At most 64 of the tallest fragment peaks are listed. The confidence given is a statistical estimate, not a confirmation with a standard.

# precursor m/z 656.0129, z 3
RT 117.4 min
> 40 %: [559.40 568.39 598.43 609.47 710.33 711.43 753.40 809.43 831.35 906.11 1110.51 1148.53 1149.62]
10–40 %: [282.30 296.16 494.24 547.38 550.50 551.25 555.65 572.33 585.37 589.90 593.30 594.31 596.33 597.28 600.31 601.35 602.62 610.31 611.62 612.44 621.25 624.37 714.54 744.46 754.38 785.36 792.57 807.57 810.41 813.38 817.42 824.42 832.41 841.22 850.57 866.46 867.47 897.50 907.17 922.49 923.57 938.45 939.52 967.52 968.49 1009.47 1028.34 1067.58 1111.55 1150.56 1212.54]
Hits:
- DR[Label:13C(6)15N(4)]DVTFSPATIENELIK[Label:13C(6)15N(2)] - almost certain
PTMs: a heavy SILAC label on R2 and a heavy SILAC label on K17
Molecular formula: C73[13C]12H138N16[15N]6O30
Calculated mass: 1965.0174 Da
Precursor error: -0.3 ppm
Bond coverage: 7 of 16
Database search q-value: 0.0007
Species: Homo sapiens
Interpreted peaks:
624.37: y5
753.40: y6
866.46: y7
967.52: y8
568.39: y10++
785.36: y14++
744.46: b6
831.35: b7
813.38: b7-H2O
598.43: b11-H2O++
897.50: b16-H2O++
754.38: y6 isotope
832.41: b7 isotope
867.47: y7 isotope

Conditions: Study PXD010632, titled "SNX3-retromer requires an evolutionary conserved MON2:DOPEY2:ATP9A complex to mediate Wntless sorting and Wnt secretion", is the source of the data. Sampled organism(s): Homo sapiens. Conditions of this sample: strain: RPE-1; material: cell lysate; extract: GFP nanotrap immunoprecipitation; silac channels: GFP (light), GFP-SNX3 (medium), GFP-SNX12 (heavy). Cleaved with trypsin. Which instrument and fragmentation? LTQ Orbitrap Velos and CID. Expect fragment mass errors of up to 0.5 m/z.